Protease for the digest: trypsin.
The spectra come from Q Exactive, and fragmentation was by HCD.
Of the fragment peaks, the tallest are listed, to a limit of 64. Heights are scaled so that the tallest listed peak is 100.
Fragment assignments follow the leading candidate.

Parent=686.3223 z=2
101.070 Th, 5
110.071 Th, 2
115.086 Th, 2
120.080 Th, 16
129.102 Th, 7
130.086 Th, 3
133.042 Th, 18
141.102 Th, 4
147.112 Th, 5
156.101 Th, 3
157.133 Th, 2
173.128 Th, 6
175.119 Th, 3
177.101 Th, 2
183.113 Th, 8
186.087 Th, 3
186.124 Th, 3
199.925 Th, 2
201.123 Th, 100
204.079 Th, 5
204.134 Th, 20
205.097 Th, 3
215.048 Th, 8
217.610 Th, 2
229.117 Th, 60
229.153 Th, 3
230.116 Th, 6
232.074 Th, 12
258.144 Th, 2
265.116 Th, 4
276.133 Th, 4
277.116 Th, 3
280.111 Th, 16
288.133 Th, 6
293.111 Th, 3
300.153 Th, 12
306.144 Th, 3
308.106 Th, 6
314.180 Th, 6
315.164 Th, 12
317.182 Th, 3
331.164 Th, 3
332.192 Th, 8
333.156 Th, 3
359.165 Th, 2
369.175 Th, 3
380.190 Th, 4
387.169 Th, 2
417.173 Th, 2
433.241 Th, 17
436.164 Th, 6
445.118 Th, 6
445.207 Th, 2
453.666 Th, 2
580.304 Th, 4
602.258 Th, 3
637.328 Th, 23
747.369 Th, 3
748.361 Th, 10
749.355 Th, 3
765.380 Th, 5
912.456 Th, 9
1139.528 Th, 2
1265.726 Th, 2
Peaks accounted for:
- y(1) +K, 147.112
- y(2) +G, 204.134
- y(3) +Q, 332.192
- y(4) +T, 433.241
- y(5) +F, 580.304
- y(6) +G, 637.328
- y(7) +Q, 765.380
- y(8) +F, 912.456
- b(2) +DL, 229.117
- b(3) +A, 300.153
- y(1)-H2O, 129.102
- y(1)-NH3, 130.086
- y(2)-H2O, 186.124
- y(3)-H2O, 314.180
- y(3)-NH3, 315.164
- y(7)-H2O, 747.369
- y(7)-NH3, 748.361
- a(2), 201.123
- internal GF-CO, 177.101
- internal QG, 186.087
- internal AC(cam)-CO, 204.079
- internal GF, 205.097
- internal AC(cam), 232.074
- internal FQ, 276.133
- internal C(cam)F-CO, 280.111
- internal GFT-H2O, 288.133
- internal GFT, 306.144
- internal C(cam)F, 308.106
- internal FQG, 333.156
- internal C(cam)FQ, 436.164
- immonium Q, 101.070
- immonium F, 120.080
- immonium C(cam), 133.042
Peptide candidates:
- DLAC(cam)FQGFTQGK 0.99
Theoretical neutral mass: 1370.6289 Da
Intensity explained: 80%
Bond coverage: 10 of 11
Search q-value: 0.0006